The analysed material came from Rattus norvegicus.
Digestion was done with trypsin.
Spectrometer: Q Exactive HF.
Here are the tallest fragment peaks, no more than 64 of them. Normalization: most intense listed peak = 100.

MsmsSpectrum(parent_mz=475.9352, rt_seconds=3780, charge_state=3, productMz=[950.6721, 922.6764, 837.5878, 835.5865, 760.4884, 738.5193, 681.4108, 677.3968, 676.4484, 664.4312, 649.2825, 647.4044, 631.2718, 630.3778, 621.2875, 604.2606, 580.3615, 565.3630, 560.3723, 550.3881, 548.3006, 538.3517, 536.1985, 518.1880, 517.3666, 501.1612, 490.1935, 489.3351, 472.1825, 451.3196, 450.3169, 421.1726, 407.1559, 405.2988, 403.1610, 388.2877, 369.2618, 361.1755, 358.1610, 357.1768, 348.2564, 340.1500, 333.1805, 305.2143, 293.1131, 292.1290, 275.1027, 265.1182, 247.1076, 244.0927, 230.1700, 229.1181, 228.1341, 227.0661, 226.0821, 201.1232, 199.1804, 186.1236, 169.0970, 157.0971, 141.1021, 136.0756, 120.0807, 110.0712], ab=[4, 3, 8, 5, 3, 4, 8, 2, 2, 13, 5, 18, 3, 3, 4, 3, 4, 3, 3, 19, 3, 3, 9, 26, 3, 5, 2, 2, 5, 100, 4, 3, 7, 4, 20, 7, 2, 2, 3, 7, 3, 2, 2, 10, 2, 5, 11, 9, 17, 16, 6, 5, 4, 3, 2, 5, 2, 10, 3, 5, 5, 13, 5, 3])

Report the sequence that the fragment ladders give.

For the precursor at m/z 475.9352 in charge state 3+, the neutral mass is 1424.784 Da.

The y ions, taken from the C-terminus, build up from water plus a proton (19.018):
y1 451.3196: +432.3018 = K(+304.21)
y2 550.3881: +99.0685 = V
y3 664.4312: +114.0431 = N
What is left from the last y ion to MH+: 761.36 = residues left unassigned

b ions, from the N-terminus, starting at a proton (1.007):
b2 293.1131: +292.1058 = a gap that fits E + Y (order open)
b3 421.1726: +128.0595 = Q
b4 536.1985: +115.0259 = D
b5 649.2825: +113.0840 = L/I

Given the precursor mass, the b ion at 649.2825 and the y ion at 664.4312 break bonds that are 113.08 apart: L/I

Putting the steps together: {292.1058}QDLLNVK(tmtpro). This is not a full sequence. Leu and Ile weigh the same, so both are written L.

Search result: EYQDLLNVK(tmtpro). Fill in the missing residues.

292.1058 = EY (calculated 292.106)
Peptide mass: 1424.784 Da (calculated).

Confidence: almost certain, 99%
Fragment assignments: 136.08 [imm Y] | 201.12 [internal-DL-CO] | 228.13 [internal-LN] | 229.12 [internal-DL] | 244.09 [internal-QD] | 265.12 [a2] | 275.10 [b2-H2O] | 292.13 [internal-YQ] | 293.11 [b2] | 305.21 [tag ion] | 357.18 [internal-QDL] | 403.16 [b3-H2O] | 407.16 [internal-YQD] | 421.17 [b3] | 451.32 [y1] | 518.19 [b4-H2O] | 536.20 [b4] | 550.39 [y2] | 621.29 [a5] | 631.27 [b5-H2O] | 647.40 [y3-NH3] | 649.28 [b5] | 664.43 [y3] | 760.49 [y4-NH3]